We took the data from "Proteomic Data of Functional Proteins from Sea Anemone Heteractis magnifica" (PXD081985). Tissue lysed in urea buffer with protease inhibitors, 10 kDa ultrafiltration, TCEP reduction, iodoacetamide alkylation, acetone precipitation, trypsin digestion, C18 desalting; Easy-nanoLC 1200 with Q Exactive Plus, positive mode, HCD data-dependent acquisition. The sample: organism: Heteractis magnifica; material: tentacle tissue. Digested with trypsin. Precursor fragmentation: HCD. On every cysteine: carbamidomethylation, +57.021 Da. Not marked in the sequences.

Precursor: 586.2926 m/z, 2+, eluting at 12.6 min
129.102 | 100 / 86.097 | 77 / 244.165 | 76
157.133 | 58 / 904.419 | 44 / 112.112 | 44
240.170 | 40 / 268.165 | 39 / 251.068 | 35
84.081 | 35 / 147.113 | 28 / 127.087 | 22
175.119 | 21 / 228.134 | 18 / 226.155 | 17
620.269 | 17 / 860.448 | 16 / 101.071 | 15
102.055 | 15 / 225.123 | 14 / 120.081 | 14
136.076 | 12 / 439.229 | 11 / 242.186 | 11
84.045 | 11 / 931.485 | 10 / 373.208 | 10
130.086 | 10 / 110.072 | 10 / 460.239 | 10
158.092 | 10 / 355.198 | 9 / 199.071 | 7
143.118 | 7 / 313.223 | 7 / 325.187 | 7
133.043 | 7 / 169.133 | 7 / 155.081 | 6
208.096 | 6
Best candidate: (+26)-IQGNICSEPK
Confidence: 90%
Next best: none found
Modified residues: an acetaldehyde adduct on the N-terminus | Precursor error: +0.3 ppm | Explained intensity: 70% | Bond coverage: 8 of 9
Peak identities:
m/z 84.045: imm E-H2O
m/z 84.081: imm K-NH3
m/z 86.097: imm L/I
m/z 101.071: imm Q
m/z 102.055: imm E
m/z 112.112: a1
m/z 129.102: y1-H2O
m/z 130.086: y1-NH3
m/z 133.043: imm C(cam)
m/z 147.113: y1
m/z 226.155: y2-H2O
m/z 228.134: int. NI
m/z 240.170: a2
m/z 244.165: y2
m/z 268.165: b2
m/z 325.187: b3
m/z 355.198: y3-H2O
m/z 373.208: y3
m/z 439.229: b4
m/z 460.239: y4
m/z 620.269: y5
m/z 904.419: y8